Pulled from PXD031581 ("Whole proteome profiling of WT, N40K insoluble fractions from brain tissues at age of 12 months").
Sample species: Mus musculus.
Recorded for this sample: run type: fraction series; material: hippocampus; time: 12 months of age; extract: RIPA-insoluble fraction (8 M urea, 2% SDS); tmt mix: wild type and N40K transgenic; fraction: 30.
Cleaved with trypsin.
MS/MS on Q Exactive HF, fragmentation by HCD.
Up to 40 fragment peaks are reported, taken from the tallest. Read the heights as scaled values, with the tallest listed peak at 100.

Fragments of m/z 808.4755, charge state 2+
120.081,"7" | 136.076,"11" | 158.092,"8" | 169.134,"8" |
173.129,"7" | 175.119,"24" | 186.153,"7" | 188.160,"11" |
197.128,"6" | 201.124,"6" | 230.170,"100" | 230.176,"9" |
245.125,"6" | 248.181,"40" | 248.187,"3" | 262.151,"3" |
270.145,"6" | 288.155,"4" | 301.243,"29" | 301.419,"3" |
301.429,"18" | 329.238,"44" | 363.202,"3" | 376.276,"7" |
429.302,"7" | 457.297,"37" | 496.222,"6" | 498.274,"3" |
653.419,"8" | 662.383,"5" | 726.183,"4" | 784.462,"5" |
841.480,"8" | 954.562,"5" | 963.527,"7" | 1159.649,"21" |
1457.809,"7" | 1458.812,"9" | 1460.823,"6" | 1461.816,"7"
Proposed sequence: (tmt)-VQPVMGISLSLSR, near certain
Modifications: a TMT 6/10/11-plex tag on the N-terminus
Precursor error: +2.1 ppm
Bonds covered: 8 of 12
Protein's organism: Mus musculus
Order not fixed by the main ion series: P3-V4, S8-L11
Peak labels:
120.081,"7" none | 136.076,"11" none | 158.092,"8" y1-NH3 | 169.134,"8" int. PV-CO |
173.129,"7" int. IS-CO | 175.119,"24" y1 | 186.153,"7" none | 188.160,"11" none |
197.128,"6" int. PV | 201.124,"6" int. IS | 230.170,"100" tag ion | 230.176,"9" none |
245.125,"6" y2-NH3 | 248.181,"40" none | 248.187,"3" none | 262.151,"3" y2 |
270.145,"6" int. SLS-H2O | 288.155,"4" int. SLS | 301.243,"29" a1 | 301.419,"3" none |
301.429,"18" none | 329.238,"44" b1 | 363.202,"3" none | 376.276,"7" none |
429.302,"7" a2 | 457.297,"37" b2 | 496.222,"6" none | 498.274,"3" int. PVMGI |
653.419,"8" b4 | 662.383,"5" y6 | 726.183,"4" none | 784.462,"5" b5 |
841.480,"8" b6 | 954.562,"5" b7 | 963.527,"7" y9 | 1159.649,"21" y11 |
1457.809,"7" none | 1458.812,"9" none | 1460.823,"6" none | 1461.816,"7" none